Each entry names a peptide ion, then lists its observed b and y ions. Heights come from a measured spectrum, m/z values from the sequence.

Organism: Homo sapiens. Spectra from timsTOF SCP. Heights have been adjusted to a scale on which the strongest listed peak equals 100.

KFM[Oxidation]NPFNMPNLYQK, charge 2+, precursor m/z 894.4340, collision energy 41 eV
423.206 100 b3
438.235 56 y3
537.249 54 b4
551.319 73 y4
762.414 50 y6
781.370 41 b6
893.455 83 y7
895.413 57 b7
1007.498 72 y8
1026.454 65 b8
1251.619 10 y10

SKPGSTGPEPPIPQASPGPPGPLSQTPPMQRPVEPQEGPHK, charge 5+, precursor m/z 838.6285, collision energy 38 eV
313.187 40 b3
396.704 59 y7 2+
469.733 60 b10 2+
518.259 55 b11 2+
558.288 42 b6
574.801 41 b12 2+
623.327 33 b13 2+
687.357 54 b14 2+
712.362 32 b8
722.875 49 b15 2+
766.391 40 b16 2+
766.886 26 y13 2+
792.400 25 y7
815.412 44 y14 2+
841.405 30 b9
863.938 100 y15 2+
914.462 79 y16 2+
968.992 30 b21 2+
1017.518 20 b22 2+
1020.511 29 y9
1022.007 45 y18 2+
1035.510 25 b11
1074.060 55 b23 2+
1117.576 31 b24 2+
1148.595 31 b12
1252.639 30 y23 2+
1329.677 67 y25 2+
1531.775 4 b16
1532.764 23 y13

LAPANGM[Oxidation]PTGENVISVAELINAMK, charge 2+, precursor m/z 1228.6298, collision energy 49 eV
349.190 38 y3
463.233 77 y4
576.317 98 y5
689.401 77 y6
818.444 100 y7
889.481 61 y8
988.550 46 y9
1287.734 10 y12